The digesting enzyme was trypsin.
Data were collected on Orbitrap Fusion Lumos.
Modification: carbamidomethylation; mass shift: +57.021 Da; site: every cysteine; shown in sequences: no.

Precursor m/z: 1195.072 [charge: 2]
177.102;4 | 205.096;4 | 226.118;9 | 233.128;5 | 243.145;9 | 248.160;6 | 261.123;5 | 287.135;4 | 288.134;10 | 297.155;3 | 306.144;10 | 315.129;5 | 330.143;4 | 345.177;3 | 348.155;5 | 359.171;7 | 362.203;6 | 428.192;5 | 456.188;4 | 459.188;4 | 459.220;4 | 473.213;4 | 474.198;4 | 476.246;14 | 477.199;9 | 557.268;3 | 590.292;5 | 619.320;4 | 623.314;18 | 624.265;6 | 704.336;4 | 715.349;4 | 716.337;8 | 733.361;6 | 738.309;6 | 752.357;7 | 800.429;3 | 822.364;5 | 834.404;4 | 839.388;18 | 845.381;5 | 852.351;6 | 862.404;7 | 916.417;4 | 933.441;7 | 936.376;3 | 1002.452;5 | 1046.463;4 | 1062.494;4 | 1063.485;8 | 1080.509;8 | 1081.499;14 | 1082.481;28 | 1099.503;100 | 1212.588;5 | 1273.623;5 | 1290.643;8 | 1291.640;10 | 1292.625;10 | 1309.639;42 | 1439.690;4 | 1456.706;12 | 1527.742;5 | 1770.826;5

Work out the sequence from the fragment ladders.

The 2+ precursor ion, m/z 1195.072, has neutral mass 2388.129 Da.

y series from the C-terminal end, starting value H2O + H+ (19.018):
y2 248.160: +229.142 = a gap, perhaps K + T
y3 362.203: +114.043 = N
y4 476.246: +114.043 = N
y5 623.314: +147.068 = F
y6 752.357: +129.043 = E
y7 839.388: +87.031 = S
y8 1002.452: +163.064 = Y
y9 1099.503: +97.051 = P
y10 1212.588: +113.085 = L/I
y11 1309.639: +97.051 = P
y12 1456.706: +147.067 = F
y13 1527.742: +71.036 = A
y15 1770.826: +243.084 = a gap, perhaps D + Q, or E + N, or G + W
Delta mass, final y ion to intact peptide (MH+): 618.31 = a gap of unknown composition

b-ion series, N-terminus onward, starting at 1.007 (a proton):
b2 205.096: +204.089 = a gap, perhaps F + G
b3 306.144: +101.048 = T
b? 619.320: +313.176 = a gap of unknown composition
b? 733.361: +114.041 = N
b? 862.404: +129.043 = E
b? 933.441: +71.037 = A
b? 1080.509: +147.068 = F
b? 1290.643: +210.134 = a gap, perhaps L/I + P

Combined: [204.089]T[313.176]NEAFPLPYSEFNN[229.142]. These steps give only the mass of each gap. Mass does not tell L from I, so L stands for either.

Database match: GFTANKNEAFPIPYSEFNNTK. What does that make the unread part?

The gap of 204.089 is GF, calculated 204.090.
The gap of 313.176 is ANK, calculated 313.175.
The gap of 229.142 is TK, calculated 229.143.
Calculated mass 2388.139 Da; observed 2388.129 Da.

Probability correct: 99%
Labelled peaks: 1099.503 y9, 1309.639 y11, 1082.481 y9-NH3, 839.388 y7, 623.314 y5, 1081.499 y9-H2O, 476.246 y4, 1456.706 y12, 1292.625 y11-NH3, 306.144 b3, 1291.640 y11-H2O, 288.134 b3-H2O, 477.199 int. PYSE, 243.145 int. NK, 1290.643 b12, 1063.485 b10-NH3, 1080.509 b10, 716.337 b7-NH3, 359.171 b4-H2O, 933.441 b9, 752.357 y6, 862.404 b8, 362.203 y3, 624.265 int. PYSEF, 733.361 b7, 738.309 int. PYSEFN, 248.160 y2, 1527.742 y13, 315.129 int. NEA, 261.123 int. PY, 348.155 int. EAF, 1273.623 b12-NH3, 1002.452 y8, 845.381 b8-NH3, 1212.588 y10, 822.364 y7-NH3, 233.128 int. PY-CO, 1770.826 y15, 619.320 b6, 459.220 y4-NH3, 205.096 b2, 1439.690 y12-NH3, 916.417 b9-NH3, 474.198 b5-NH3, 715.349 b7-H2O, 834.404 a8, 330.143 int. NNT, 473.213 b5-H2O, 177.102 a2, 287.135 int. TAN, 1062.494 b10-H2O, 345.177 y3-NH3